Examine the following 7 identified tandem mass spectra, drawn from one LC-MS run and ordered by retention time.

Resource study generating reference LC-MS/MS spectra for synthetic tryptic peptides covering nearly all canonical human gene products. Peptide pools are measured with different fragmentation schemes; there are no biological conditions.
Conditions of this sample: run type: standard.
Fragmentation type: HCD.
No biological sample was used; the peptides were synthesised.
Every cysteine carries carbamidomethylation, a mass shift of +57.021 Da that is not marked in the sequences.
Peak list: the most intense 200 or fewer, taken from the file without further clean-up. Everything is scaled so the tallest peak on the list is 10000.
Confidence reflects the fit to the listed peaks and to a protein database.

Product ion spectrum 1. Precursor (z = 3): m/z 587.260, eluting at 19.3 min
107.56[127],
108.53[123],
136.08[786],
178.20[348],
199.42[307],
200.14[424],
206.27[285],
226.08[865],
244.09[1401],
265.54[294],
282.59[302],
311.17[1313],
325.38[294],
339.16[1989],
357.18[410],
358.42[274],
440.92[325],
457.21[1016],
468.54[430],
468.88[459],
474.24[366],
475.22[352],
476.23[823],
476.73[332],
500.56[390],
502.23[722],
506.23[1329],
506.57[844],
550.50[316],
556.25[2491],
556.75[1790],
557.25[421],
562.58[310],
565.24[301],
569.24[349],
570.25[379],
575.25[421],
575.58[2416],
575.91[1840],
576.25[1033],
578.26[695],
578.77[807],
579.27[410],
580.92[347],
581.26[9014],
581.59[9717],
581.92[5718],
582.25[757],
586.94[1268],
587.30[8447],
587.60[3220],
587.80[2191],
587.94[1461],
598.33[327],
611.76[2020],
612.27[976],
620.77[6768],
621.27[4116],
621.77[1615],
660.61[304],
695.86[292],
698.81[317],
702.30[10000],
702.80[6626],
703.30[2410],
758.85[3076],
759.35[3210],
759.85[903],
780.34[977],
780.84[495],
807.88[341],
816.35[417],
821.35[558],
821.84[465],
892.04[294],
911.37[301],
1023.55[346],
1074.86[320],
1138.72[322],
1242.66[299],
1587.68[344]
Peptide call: ENLYECSEHGHAVSK (90%)
Chemical formula: C73H110N22O27S
Monoisotopic mass: 1758.7631 Da
Bond coverage: 6 of 14
Stretches of unproven order: E1-N2, S7-H9, G10-K15
Ion assignments: y12^2 702.30; precursor-18^3 13C 581.59; precursor-18^3 581.26; y11^2 620.77; y12^2 13C 702.80; precursor-18^3 13C2 581.92; y11^2 13C 621.27; y13^2 13C 759.35; y13^2 758.85; y10^2 556.25; y12^2 13C2 703.30; y11-18^2 611.76; b3-18 339.16; y10^2 13C 556.75; y11^2 13C2 621.77; b2 244.09; y13^3 506.23; y11-18^2 13C 612.27; y13^2 13C2 759.85; b2-18 226.08; y13^3 13C 506.57; y9^2 476.23; Y immonium 136.08; b4-18 502.23; y12^3 13C 468.88; y12^3 468.54; y10^2 13C2 557.25; b3 357.18; y9^2 13C 476.73; y6 598.33

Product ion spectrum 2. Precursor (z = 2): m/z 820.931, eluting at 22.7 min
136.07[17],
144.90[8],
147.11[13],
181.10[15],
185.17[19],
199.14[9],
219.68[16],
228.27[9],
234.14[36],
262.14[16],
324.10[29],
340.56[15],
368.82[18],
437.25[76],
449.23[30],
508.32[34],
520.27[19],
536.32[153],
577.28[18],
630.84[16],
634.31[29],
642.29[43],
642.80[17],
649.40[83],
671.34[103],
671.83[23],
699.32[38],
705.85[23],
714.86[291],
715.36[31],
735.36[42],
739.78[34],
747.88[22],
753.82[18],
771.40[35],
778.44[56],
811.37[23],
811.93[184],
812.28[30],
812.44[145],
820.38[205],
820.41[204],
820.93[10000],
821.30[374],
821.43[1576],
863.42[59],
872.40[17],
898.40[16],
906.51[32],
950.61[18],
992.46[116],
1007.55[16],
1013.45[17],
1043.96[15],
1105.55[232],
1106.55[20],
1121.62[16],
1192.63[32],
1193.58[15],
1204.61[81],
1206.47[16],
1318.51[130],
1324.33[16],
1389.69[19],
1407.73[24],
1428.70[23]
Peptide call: VLSHVIEQTNASQSK (99%)
Chemical formula: C69H117N21O25
Monoisotopic mass: 1639.8529 Da
Bond coverage: 13 of 14
Stretches of unproven order: S12-Q13
Ion assignments: precursor^2 820.93; precursor^2 13C 821.43; y13^2 714.86; y10 1105.55; precursor-18^2 811.93; b5 536.32; precursor-18^2 13C 812.44; y9 992.46; y12^2 671.34; b6 649.40; y11 1204.61; b4 437.25; y8 863.42; b7 778.44; y7 735.36; y2 234.14; y14^2 771.40; a5 508.32; b11 1192.63; b8 906.51; y13^2 13C 715.36; y4 449.23; y6 634.31; y13-18^2 705.85; y13 1428.70; b14^2 747.88; y10 13C 1106.55; a2 185.17; y5 520.27; b9 1007.55; y1 147.11

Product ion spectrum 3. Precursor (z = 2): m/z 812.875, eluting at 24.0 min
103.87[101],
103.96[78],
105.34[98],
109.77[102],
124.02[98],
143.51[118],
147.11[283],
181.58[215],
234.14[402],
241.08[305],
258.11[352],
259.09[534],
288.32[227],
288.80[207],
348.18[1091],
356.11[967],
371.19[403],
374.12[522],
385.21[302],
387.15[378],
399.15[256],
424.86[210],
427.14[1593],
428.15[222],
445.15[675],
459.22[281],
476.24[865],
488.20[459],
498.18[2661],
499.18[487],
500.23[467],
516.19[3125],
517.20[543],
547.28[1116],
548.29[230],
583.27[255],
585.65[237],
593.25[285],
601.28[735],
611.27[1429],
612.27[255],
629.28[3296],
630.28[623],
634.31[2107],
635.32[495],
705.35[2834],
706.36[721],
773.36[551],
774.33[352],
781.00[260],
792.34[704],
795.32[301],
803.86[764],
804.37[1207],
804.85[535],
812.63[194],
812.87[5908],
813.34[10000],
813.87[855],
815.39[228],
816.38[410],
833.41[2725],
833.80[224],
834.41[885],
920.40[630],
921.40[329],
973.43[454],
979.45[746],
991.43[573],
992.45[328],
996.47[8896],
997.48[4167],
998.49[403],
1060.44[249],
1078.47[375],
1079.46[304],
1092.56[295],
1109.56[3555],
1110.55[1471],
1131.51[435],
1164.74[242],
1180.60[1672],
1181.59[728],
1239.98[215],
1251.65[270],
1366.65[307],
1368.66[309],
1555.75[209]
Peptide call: EEDAAIYQASAQNSK (99%)
Chemical formula: C67H105N19O28
Monoisotopic mass: 1623.7376 Da
Bond coverage: 13 of 14
Stretches of unproven order: none
Ion assignments: y9 996.47; precursor^2 812.87; y9 13C 997.48; y10 1109.56; b6 629.28; b5 516.19; y7 705.35; y8 833.41; b5-18 498.18; y6 634.31; y11 1180.60; b4-18 427.14; b6-18 611.27; precursor-18^2 13C 804.37; y5 547.28; y3 348.18; b3-18 356.11; y8 13C 834.41; y4 476.24; precursor-18^2 803.86; y9-17 979.45; a6 601.28; y7 13C 706.36; b7 792.34; b4 445.15; b8 920.40; b6 13C 630.28; b9 991.43; b5 13C 517.20; b2 259.09; b3 374.12; y6 13C 635.32; b5-18 13C 499.18; a5 488.20; b9-18 973.43; y8-17 816.38; internal DAAI 371.19; y9 13C2 998.49; y2 234.14; internal EDAA 387.15; b10 1078.47; internal DAA 258.11; b7-18 774.33; b8 13C 921.40; y13 1366.65; b2-18 241.08; y1 147.11; y4-17 459.22; b6-18 13C 612.27; y5 13C 548.29; b4-18 13C 428.15

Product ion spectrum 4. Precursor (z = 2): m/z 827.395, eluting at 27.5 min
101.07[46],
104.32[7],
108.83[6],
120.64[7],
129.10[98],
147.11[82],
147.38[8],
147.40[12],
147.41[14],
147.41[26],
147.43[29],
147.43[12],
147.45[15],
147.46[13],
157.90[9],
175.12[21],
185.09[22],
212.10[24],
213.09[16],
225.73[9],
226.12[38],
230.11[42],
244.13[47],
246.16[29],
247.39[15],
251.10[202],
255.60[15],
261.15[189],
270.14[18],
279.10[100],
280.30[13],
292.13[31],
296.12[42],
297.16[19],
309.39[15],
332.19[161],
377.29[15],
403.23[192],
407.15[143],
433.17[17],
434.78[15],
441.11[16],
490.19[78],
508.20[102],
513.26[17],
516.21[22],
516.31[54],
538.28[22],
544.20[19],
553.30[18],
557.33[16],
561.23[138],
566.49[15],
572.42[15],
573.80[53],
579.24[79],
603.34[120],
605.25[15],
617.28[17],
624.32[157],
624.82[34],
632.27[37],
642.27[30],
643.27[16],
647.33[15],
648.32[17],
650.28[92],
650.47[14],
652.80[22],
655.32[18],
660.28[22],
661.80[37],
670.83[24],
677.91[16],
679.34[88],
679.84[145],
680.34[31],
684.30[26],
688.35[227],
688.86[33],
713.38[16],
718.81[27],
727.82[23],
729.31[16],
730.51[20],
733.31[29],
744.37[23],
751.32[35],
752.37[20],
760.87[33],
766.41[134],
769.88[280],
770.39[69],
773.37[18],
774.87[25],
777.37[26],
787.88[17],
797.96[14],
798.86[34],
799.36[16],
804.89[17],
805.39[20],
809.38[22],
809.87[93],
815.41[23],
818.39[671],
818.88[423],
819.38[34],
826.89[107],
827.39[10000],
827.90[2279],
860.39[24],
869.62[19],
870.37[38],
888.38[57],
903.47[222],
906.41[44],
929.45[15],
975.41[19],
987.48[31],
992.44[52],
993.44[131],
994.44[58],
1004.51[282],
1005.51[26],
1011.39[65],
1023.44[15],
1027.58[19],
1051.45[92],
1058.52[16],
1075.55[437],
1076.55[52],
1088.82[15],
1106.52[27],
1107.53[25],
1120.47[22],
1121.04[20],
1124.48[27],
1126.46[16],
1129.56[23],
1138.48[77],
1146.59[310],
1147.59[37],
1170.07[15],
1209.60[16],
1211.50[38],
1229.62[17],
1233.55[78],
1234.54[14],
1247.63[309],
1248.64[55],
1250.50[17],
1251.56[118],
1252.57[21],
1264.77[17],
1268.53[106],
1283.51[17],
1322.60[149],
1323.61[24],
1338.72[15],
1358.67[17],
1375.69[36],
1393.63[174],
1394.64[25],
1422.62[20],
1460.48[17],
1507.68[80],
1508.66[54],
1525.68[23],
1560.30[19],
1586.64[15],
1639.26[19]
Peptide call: DYQTAATHYSIAANK (99%)
Chemical formula: C72H108N20O25
Monoisotopic mass: 1652.7794 Da
Bond coverage: 14 of 14
Stretches of unproven order: none
Ion assignments: precursor^2 827.39; precursor^2 13C 827.90; precursor-18^2 818.39; y10 1075.55; y11 1146.59; y12 1247.63; y9 1004.51; y14^2 769.88; y13^2 688.35; y8 903.47; a2 251.10; y4 403.23; y2 261.15; b13 1393.63; y3 332.19; y12^2 624.32; b12 1322.60; y13-17^2 679.84; b3 407.15; b5-18 561.23; y7 766.41; y6 603.34; b11 1251.56; b4 508.20; b2 279.10; y1-18 129.10; b9 1051.45; b6 650.28; y13-18^2 679.34; y1 147.11; b14 1507.68; b5 579.24; b4-18 490.19; b11-18 1233.55; b10 1138.48; y14^2 13C 770.39; b8 888.38; y12 13C 1248.64; y5 516.31; y11^2 573.80; y10 13C 1076.55; y2-17 244.13; Q immonium 101.07; internal QT 230.11; b8-18 870.37; y11 13C 1147.59; b12^2 661.80; b6-18 632.27; y13 1375.69; b7 751.32; y12^2 13C 624.82; y13^2 13C 688.86; y14-18^2 760.87; y9-17 987.48; y13-17^2 13C 680.34; internal YQ 292.13; b7-18 733.31; y9 13C 1005.51; b13 13C 1394.64; a8 860.39; b12 13C 1323.61; internal QT-18 212.10; y11-17 1129.56; y10^2 538.28; b10-18 1120.47; b12-18^2 652.80; b11 13C 1252.57; y13-17 1358.67; b11-18^2 617.28; y12-18 1229.62; y10-17 1058.52

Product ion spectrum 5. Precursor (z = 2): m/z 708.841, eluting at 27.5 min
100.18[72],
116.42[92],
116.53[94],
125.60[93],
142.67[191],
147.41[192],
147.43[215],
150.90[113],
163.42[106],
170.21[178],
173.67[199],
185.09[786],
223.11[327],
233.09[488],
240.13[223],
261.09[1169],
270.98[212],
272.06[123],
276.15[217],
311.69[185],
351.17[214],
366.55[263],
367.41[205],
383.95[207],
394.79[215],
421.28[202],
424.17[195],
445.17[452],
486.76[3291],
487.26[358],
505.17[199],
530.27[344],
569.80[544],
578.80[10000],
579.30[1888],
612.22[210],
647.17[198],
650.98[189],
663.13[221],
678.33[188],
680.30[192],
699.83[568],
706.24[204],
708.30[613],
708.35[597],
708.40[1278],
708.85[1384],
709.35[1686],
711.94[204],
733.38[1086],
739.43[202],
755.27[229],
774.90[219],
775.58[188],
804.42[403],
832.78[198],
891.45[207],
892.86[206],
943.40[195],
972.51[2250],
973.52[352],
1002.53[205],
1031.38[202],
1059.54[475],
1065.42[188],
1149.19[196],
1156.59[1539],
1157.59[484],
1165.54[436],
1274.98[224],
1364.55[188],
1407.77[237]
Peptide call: MEPSPAAGGLETTR (90%)
Chemical formula: C58H97N17O22S
Monoisotopic mass: 1415.6715 Da
Bond coverage: 5 of 13
Stretches of unproven order: M1-E2, P5-A6, G8-R14
Ion assignments: y12^2 578.80; y10^2 486.76; y10 972.51; y12^2 13C 579.30; y12 1156.59; b2 261.09; y7 733.38; internal PS 185.09; precursor-18^2 699.83; y12-18^2 569.80; a2 233.09; y12 13C 1157.59; y11 1059.54; b4 445.17; y8 804.42; y10^2 13C 487.26; y10 13C 973.52; y11^2 530.27; internal PAA 240.13

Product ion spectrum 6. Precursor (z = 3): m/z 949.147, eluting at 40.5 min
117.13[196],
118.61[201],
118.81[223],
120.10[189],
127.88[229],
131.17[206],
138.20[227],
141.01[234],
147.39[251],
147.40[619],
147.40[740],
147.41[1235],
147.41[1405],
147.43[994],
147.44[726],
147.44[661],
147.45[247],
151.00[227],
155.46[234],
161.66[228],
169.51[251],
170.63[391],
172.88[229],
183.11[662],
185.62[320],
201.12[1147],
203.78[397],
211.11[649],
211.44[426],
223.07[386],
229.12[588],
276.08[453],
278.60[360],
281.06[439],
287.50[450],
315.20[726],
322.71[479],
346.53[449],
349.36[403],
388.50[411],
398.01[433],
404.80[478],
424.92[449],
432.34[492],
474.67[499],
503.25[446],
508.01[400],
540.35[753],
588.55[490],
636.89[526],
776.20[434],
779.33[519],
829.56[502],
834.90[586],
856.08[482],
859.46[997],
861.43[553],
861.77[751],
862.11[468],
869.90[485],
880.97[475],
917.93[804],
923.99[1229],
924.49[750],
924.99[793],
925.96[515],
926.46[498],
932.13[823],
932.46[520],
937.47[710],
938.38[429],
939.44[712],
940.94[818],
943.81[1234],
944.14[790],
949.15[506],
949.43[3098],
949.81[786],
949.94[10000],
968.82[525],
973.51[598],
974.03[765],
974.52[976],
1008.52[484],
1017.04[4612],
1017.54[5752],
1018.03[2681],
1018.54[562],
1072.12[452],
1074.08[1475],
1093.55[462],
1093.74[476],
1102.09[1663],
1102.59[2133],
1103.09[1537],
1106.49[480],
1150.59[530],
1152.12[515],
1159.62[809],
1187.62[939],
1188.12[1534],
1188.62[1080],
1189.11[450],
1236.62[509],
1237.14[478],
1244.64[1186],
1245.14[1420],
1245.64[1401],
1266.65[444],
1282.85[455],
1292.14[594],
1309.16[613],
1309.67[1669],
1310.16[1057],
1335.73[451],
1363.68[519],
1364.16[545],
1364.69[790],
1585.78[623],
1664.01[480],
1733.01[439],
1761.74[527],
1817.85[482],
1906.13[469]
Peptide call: EVENGNGISVEGALLTEQDVNHPKPAK (90%)
Chemical formula: C121H197N35O44
Monoisotopic mass: 2844.4254 Da
Bond coverage: 11 of 26
Stretches of unproven order: E1-V2, G5-N6, G7-I8, G12-L15, T16-H22, P23-K24, P25-K27
Ion assignments: y19^2 13C 1017.54; y19^2 1017.04; y19^2 13C2 1018.03; y21^2 13C 1102.59; y25^2 13C 1309.67; y21^2 1102.09; y21^2 13C2 1103.09; y23^2 13C 1188.12; y24^2 13C 1245.14; y24^2 13C2 1245.64; y17^2 923.99; y24^2 1244.64; a2 201.12; y23^2 13C2 1188.62; y25^2 13C2 1310.16; y16^2 859.46; y23^2 1187.62; y17^2 13C2 924.99; y12 13C 1364.69; y5 540.35; y17^2 13C 924.49; y3 315.20; b2-18 211.11; y25^2 1309.16; y18^2 973.51; b2 229.12; y19^2 13C3 1018.54; y22-17^2 1150.59; y12 1363.68; precursor^3 949.15; y19-17^2 1008.52

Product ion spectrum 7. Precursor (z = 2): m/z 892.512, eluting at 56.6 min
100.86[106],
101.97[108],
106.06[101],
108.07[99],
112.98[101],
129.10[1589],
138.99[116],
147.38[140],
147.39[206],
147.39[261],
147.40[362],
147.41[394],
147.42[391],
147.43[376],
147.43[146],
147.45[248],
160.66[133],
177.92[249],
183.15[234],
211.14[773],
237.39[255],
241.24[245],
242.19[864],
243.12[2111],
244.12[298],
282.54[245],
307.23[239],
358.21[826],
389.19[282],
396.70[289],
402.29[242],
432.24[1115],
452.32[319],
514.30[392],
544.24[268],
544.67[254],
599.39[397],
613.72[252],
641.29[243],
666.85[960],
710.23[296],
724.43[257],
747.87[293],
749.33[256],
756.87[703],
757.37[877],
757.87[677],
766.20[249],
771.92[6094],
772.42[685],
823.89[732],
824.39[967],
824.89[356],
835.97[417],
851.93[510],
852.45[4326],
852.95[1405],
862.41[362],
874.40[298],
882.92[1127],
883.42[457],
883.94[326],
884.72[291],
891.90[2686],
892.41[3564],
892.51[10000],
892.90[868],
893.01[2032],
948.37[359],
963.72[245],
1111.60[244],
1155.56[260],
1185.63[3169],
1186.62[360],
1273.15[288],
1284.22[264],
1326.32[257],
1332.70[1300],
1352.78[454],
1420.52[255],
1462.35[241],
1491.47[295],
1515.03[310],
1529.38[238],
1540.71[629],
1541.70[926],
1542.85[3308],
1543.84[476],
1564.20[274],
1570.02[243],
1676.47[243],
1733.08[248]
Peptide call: LKPIFPLILSDDPTSK (90%)
Chemical formula: C84H138N18O24
Monoisotopic mass: 1783.0131 Da
Bond coverage: 7 of 15
Stretches of unproven order: P3-I4, P6-I8, S10-D12, P13-K16
Ion assignments: precursor^2 892.51; y14^2 771.92; y14 1542.85; y11 1185.63; precursor^2 13C 893.01; y1-18 129.10; y12 1332.70; y4 432.24; y12^2 666.85; b2 242.19; internal PIF 358.21; y14^2 13C 772.42; y14 13C 1543.84; b12 1352.78; y15^2 835.97; b5 599.39; y8 862.41; b4 452.32; y7 749.33